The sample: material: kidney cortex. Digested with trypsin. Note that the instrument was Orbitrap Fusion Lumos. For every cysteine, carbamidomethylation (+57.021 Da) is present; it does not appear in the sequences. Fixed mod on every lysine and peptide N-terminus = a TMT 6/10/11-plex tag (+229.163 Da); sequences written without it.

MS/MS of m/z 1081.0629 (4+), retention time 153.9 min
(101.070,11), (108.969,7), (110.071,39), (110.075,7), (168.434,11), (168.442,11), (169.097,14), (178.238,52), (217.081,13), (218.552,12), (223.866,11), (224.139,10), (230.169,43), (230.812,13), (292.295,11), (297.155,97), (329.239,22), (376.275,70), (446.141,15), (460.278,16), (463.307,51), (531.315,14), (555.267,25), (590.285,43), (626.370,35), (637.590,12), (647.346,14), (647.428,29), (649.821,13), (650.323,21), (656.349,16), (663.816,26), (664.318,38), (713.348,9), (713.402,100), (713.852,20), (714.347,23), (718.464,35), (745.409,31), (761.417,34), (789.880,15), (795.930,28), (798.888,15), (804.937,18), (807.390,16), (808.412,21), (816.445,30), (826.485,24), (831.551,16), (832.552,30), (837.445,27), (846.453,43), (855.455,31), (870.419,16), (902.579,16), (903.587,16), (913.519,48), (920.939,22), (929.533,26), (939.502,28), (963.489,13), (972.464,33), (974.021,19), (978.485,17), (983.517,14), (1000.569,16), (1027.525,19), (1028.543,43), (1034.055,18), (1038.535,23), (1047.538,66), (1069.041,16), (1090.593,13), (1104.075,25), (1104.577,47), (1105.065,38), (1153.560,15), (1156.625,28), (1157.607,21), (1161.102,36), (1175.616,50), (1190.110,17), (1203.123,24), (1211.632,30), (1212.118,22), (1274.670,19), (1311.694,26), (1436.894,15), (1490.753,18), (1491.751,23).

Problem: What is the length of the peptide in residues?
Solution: It has 37 residues.

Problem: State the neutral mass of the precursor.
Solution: 4320.222 Da, from (m/z − 1.00728) × 4.

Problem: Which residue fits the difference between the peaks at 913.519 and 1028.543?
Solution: Difference 115.024, in line with aspartate (D) (residue mass 115.027).

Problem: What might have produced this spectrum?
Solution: VMAVDALASSHPLSTPASEINTPAQISEVFDSISYSK
Probability correct: 0.99
Competing matches: n/a

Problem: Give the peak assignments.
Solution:
- y1, 376.275
- y2, 463.307
- y3, 626.370
- y4, 713.402
- y5, 826.485
- y6, 913.519
- y7, 1028.543
- y8, 1175.616
- y9, 1274.670
- y11, 1490.753
- b1, 329.239
- b2, 460.278
- b3, 531.315
- b5, 745.409
- b6, 816.445
- b7, 929.533
- b8, 1000.569
- b11, 1311.694
- b11++, 656.349
- b13++, 761.417
- b14++, 804.937
- b15++, 855.455
- b17++, 939.502
- b19++, 1047.538
- b20++, 1104.075
- b21++, 1161.102
- b22++, 1211.632
- y8-H2O, 1157.607
- b10-H2O, 1156.625
- b11-H2O++, 647.346
- b14-H2O++, 795.930
- b15-H2O++, 846.453
- b18-H2O++, 974.021
- b19-H2O++, 1038.535
- b22-NH3++, 1203.123
- internal PA, 169.097
- internal SE, 217.081
- internal PAQ, 297.155
- immonium Q, 101.070
- immonium H, 110.071
- tag ion, 230.169
- b20++ isotope, 1104.577
- y11 isotope, 1491.751

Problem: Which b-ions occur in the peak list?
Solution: b1, b2, b3, b5, b6, b7, b8, b11, b13, b14, b15, b17, b19, b20, b21 and b22.

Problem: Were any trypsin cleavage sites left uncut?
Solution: Zero.

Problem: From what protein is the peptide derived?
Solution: Aminopeptidase N (ANPEP, P79171), residues 442 to 478.

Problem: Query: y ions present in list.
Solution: y1, y2, y3, y4, y5, y6, y7, y8, y9 and y11.